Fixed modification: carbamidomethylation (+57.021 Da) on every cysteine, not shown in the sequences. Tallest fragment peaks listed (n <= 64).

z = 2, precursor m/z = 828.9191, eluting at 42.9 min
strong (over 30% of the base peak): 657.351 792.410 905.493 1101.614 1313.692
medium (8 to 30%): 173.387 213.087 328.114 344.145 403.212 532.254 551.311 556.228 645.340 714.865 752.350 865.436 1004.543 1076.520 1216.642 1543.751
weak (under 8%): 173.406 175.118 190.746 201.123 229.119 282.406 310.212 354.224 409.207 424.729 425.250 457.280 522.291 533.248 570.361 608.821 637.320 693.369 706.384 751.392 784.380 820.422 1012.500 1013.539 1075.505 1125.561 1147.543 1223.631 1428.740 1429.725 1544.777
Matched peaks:
175.12 y1 +R
403.21 y3 +PM
532.25 y4 +E
645.34 y5 +L
792.41 y6 +F
905.49 y7 +L
1101.61 y9 +PV
551.31 y9++
1216.64 y10 +D
608.82 y10++
1313.69 y11 +P
657.35 y11++
1428.74 y12 +D
714.87 y12++
1543.75 y13 +D
229.12 b2 +ID
344.15 b3 +D
556.23 b5 +PD
752.35 b7 +PV
865.44 b8 +L
1012.50 b9 +F
201.12 a2
213.09 int DP
310.21 int PVL
328.11 int DDP
409.21 int PDPV
457.28 int PVLF
522.29 int PDPVL
Proposed peptides:
1) IDDPDPVLFLEPMR - confident
Molecular formula: C75H117N17O23S | Mass error: +0.5 ppm | Matched intensity: 81% | Bonds covered: 11 of 13 | Protein: Pyruvate dehydrogenase E1 component subunit beta (pdhB, A0A0D8FUC0) | Residues: 162-175 | Species: Ferrimicrobium acidiphilum | Cleavage: one end was not made by the enzyme | Stretches of unproven order: P6-V7, P12-M13

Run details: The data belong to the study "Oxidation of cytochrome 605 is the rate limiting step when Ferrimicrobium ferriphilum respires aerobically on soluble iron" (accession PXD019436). In terms of species, the sample is from Ferrimicrobium acidiphilum DSM 19497. The sample: run type: fraction series; strain: DSM 19497; material: cells; fraction: basic reverse phase fraction 08. The protease used was trypsin. Fragmentation by HCD; spectra measured on Orbitrap Fusion.